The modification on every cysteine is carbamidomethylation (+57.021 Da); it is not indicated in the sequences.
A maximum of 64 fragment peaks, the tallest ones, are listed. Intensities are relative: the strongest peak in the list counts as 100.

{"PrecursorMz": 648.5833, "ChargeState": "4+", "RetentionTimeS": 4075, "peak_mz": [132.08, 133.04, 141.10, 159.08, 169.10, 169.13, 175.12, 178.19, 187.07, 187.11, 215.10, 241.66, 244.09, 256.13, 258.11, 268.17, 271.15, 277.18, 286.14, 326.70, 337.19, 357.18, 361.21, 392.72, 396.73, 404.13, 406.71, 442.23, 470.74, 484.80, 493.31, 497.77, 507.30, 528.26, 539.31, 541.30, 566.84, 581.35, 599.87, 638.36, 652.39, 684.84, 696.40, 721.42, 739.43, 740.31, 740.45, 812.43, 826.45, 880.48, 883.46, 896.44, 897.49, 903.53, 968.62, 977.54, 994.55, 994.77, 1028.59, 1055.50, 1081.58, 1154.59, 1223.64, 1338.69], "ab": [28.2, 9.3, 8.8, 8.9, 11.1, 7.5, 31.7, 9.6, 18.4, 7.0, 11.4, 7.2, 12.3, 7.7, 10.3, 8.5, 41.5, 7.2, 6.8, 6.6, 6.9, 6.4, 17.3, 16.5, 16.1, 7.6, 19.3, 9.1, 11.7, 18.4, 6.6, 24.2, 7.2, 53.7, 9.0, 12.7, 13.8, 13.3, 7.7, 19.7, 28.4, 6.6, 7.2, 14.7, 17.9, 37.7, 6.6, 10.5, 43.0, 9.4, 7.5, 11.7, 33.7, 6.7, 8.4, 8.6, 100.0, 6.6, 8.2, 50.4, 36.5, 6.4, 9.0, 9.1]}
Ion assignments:
- 175.12: y1
- 539.31: y4
- 739.43: y6
- 826.45: y7
- 897.49: y8
- 994.55: y9
- 497.77: y9++
- 1081.58: y10
- 541.30: y10++
- 1223.64: y12
- 1338.69: y13
- 581.35: b5
- 652.39: b6
- 326.70: b6++
- 812.43: b7
- 406.71: b7++
- 883.46: b8
- 442.23: b8++
- 470.74: b9++
- 1055.50: b10
- 528.26: b10++
- 1154.59: b11
- 684.84: b13++
- 721.42: y6-H2O
- 361.21: y6-H2O++
- 132.08: a1
- 141.10: int. PA-CO
- 159.08: int. AS
- 169.10: int. PA
- 187.07: int. DA
- 187.11: int. DV-CO
- 215.10: int. DV
- 244.09: int. AGD
- 256.13: int. ASP
- 258.11: int. DAA
- 286.14: int. VDA
- 337.19: int. PPAA
- 357.18: int. VDAA
- 404.13: int. CAGD
- 133.04: imm C(cam)
Likeliest peptide: (+28.03)-MK(+28.03)PPAACAGDVVDAASPASTVNHLR
Posterior probability: 90%
Modifications: dimethylation on the N-terminus and dimethylation on K2
Formula: C110H183N33O35S2
Error: +1.7 ppm
Explained intensity: 71%
Bonds covered: 16 of 24
From protein: Thimet oligopeptidase (Thop1, Q8C1A5)
Precursor neutral mass: 2590.304 Da
Stretches of unproven order: M1-A5, T20-V21, N22-L24

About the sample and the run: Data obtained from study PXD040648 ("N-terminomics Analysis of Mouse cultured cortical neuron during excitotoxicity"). Species: Mus musculus. Experimental condition: strain: C57BL/6; material: primary cortical neurons (embryonic, 7 days in vitro); medium: neurobasal medium with B27; extract: N-terminal peptide enrichment (TAILS); fraction: fraction 1. Protein digestion was performed with trypsin. Instrument used: LTQ Orbitrap. Fragmentation used: HCD.